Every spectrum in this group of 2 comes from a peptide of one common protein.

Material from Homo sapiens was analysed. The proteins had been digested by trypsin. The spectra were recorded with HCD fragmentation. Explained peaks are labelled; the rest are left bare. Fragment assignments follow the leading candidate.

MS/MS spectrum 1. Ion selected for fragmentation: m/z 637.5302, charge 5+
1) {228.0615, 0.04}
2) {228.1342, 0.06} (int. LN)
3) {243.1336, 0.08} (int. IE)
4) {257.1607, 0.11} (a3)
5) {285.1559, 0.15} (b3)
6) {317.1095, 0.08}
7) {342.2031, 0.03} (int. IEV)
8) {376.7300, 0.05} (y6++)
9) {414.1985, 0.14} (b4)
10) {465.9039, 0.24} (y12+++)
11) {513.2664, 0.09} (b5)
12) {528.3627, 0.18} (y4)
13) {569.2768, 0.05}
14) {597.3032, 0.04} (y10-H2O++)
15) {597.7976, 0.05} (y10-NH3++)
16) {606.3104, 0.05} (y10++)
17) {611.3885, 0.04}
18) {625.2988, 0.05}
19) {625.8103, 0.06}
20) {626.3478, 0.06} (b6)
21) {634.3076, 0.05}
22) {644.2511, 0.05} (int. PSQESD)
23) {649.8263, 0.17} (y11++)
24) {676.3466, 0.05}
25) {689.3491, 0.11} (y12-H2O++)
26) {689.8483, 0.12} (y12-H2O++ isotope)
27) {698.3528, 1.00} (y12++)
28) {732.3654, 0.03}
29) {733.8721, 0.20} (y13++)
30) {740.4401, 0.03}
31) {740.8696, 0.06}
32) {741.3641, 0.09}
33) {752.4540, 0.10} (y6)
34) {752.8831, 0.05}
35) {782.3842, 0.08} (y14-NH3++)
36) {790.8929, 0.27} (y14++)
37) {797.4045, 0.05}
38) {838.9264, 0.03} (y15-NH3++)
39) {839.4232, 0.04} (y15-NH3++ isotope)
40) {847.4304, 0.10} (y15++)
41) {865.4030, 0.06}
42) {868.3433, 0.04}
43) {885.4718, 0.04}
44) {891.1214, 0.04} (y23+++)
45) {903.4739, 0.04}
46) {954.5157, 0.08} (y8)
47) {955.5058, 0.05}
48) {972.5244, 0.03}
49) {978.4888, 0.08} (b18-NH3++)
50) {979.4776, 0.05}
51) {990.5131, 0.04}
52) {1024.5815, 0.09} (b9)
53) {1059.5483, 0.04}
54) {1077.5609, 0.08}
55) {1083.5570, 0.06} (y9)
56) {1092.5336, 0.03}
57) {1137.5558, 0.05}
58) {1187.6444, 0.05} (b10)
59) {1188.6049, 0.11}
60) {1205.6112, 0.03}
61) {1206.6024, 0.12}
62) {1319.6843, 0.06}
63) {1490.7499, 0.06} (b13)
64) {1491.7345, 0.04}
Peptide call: (carb)-GAIEVLIREYSSELNAPSQESDSHPRKK (prob. 99%)

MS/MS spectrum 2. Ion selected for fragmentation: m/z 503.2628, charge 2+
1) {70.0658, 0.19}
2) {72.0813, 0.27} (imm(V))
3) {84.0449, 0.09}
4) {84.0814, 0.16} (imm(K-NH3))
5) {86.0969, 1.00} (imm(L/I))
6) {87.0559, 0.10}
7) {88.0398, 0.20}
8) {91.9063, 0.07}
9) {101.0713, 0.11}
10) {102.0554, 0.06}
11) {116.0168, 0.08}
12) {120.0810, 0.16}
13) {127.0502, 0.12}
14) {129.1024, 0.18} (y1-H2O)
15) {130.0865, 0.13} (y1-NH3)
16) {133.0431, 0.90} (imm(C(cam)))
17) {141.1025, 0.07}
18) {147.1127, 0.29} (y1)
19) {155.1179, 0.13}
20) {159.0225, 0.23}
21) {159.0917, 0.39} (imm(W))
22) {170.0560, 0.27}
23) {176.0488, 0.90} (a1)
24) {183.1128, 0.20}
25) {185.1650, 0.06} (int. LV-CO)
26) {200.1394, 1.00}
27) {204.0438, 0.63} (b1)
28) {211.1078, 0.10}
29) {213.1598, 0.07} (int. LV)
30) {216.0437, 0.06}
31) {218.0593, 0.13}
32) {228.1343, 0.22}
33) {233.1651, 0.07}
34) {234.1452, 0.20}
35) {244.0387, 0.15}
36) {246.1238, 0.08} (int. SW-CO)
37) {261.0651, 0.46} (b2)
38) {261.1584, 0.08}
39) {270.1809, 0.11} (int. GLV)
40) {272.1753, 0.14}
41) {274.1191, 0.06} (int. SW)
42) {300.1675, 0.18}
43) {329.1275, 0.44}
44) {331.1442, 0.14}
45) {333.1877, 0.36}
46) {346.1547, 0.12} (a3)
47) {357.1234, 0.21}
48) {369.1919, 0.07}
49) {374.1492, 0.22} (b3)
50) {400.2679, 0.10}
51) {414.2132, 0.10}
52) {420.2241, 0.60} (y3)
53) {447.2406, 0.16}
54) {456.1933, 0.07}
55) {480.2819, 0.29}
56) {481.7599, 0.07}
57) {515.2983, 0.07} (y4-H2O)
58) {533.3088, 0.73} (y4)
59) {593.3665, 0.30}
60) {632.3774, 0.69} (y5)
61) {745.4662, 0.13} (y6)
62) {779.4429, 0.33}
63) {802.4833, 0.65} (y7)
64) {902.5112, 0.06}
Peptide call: (carb)-C(cam)GLVLSWK (prob. 99%)
Looks chimeric with: NLWIFVSK [z=2] - b2 at 228.13, y2 at 234.15, b3 at 414.21, y4 at 480.28, y5 at 593.37, y6 at 779.44

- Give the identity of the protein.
  RNA-binding protein 25 (RBM25, P49756).

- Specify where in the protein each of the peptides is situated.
  CGLVLSWK (110-117), GAIEVLIREYSSELNAPSQESDSHPRKK (209-236).

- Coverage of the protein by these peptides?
  Of 843 residues, they cover 36 (4%).